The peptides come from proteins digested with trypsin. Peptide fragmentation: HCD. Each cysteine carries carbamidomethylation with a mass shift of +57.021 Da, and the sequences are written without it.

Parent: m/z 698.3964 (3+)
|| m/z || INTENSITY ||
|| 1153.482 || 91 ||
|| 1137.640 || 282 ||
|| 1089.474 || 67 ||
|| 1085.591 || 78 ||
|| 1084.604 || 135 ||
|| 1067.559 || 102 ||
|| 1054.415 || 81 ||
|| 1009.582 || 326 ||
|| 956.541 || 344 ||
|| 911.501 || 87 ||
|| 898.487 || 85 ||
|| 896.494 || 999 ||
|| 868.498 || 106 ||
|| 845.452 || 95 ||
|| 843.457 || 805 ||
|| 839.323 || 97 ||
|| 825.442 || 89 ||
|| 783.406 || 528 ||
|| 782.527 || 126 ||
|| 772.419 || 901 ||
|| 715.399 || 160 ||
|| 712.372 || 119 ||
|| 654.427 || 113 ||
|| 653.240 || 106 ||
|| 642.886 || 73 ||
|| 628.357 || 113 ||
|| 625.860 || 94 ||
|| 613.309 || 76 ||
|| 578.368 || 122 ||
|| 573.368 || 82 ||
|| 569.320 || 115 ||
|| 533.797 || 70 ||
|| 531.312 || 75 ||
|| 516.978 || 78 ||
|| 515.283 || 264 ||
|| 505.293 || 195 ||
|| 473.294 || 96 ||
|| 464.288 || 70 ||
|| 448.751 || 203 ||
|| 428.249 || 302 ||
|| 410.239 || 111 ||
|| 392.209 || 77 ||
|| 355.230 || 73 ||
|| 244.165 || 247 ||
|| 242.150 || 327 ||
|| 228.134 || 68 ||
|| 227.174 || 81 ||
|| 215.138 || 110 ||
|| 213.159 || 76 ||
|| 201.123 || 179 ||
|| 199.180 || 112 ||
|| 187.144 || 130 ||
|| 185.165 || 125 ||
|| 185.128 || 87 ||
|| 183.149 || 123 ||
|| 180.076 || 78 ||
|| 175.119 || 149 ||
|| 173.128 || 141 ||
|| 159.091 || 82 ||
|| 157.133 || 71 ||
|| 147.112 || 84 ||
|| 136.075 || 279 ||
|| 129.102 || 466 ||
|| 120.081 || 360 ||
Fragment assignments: 129.102 y1-H2O; 147.112 y1; 157.133 AL-CO internal; 173.128 SI-CO internal; 185.128 AL internal; 199.180 LL-CO internal; 201.123 SI internal; 227.174 LL internal; 228.134 b2; 242.150 LQ internal; 244.165 y2; 392.209 b7^2; 410.239 y4-H2O; 428.249 y4; 448.751 b8^2; 505.293 b9^2; 515.283 y5; 533.797 y11-H2O^2; 569.320 b10^2; 613.309 b5; 625.860 b11^2; 628.357 y6; 712.372 b6; 715.399 y7; 772.419 y8; 783.406 b7; 825.442 y9-H2O; 843.457 y9; 868.498 a8; 896.494 b8; 956.541 y10; 1009.582 b9; 1067.559 y11-NH3; 1084.604 y11; 1137.640 b10
Candidates:
* NLRNDVALLQLAGSISPSPK (confidence 99%)
Mods: none
Molecular formula: C91H157N27O29
Intensity explained: 72%
Neutral mass: 2092.167 Da